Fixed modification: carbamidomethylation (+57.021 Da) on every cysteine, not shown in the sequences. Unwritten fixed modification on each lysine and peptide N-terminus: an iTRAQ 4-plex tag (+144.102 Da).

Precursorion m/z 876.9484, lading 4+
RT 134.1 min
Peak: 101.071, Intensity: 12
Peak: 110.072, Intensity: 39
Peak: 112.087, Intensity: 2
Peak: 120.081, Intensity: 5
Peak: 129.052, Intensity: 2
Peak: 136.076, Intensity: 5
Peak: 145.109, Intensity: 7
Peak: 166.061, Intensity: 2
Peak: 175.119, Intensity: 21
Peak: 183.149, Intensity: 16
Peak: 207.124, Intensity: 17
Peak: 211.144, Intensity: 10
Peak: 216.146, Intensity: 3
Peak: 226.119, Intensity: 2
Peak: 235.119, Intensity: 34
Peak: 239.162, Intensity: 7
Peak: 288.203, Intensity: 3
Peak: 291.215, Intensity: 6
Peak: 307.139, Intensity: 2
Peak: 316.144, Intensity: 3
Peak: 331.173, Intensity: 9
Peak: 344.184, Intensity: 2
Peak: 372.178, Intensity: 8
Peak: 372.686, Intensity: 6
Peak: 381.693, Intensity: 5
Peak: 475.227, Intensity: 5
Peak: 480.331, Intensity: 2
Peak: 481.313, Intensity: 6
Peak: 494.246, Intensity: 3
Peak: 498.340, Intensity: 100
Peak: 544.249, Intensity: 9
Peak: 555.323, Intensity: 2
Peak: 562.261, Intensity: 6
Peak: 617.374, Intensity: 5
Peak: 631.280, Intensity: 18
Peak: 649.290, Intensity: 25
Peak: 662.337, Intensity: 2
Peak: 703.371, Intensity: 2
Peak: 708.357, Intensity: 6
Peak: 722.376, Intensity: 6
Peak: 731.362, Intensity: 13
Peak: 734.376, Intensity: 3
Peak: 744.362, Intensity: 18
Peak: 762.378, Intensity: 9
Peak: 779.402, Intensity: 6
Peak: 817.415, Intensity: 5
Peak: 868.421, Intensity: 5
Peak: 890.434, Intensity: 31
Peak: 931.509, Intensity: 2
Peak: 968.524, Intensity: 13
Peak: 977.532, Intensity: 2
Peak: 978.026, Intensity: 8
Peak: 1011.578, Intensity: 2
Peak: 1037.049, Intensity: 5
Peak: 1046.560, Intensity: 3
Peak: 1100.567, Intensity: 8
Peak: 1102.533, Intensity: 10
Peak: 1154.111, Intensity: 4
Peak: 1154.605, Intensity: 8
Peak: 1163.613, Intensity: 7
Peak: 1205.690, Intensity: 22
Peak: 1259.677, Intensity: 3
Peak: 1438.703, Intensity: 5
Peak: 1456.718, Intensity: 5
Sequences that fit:
  ADSGSSLQPLPHHPFNFRS[Phospho]PPPTLSDPILR	0.99
Modifications: phosphorylation on S19
Calculated monoisotopic mass: 3503.7473 Da
Precursor mass error: +4.9 ppm
Share of listed intensity explained: 78%
Backbone bonds with an ion: 13 of 29
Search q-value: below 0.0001
Annotated peaks: 101.07 (immonium Q); 110.07 (immonium H); 112.09 (immonium R-NH3); 120.08 (immonium F); 145.11 (tag ion); 175.12 (y(1)+); 183.15 (int PL-CO); 207.12 (int PH-CO); 211.14 (int PL); 216.15 (b(1)+); 226.12 (int QP); 235.12 (int PH); 288.20 (y(2)+); 331.17 (b(2)+); 372.18 (int PHH); 475.23 (b(4)+); 480.33 (y(4)-H2O+); 481.31 (y(4)-NH3+); 498.34 (y(4)+); 544.25 (b(5)-H2O+); 562.26 (b(5)+); 631.28 (b(6)-H2O+); 649.29 (b(6)+); 662.34 (int PFNFR); 734.38 (a(7)+); 744.36 (b(7)-H2O+); 762.38 (b(7)+); 890.43 (b(8)+); 968.52 (y(17)-H3PO4++); 1011.58 (y(9)+); 1037.05 (y(18)-H3PO4++); 1100.57 (b(10)+); 1154.11 (y(20)-H3PO4++); 1154.61 (y(20)-H3PO4++ 13C); 1205.69 (y(11)+)

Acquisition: This one is from Mus musculus. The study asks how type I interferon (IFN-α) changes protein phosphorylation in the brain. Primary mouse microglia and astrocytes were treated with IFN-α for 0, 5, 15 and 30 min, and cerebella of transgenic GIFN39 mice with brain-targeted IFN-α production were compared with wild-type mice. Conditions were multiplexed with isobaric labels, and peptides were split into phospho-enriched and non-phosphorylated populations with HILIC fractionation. Sample conditions: material: primary astrocytes; extract: singly phosphorylated peptides; fraction: 2. Digest: trypsin. The peptides were measured on Q Exactive.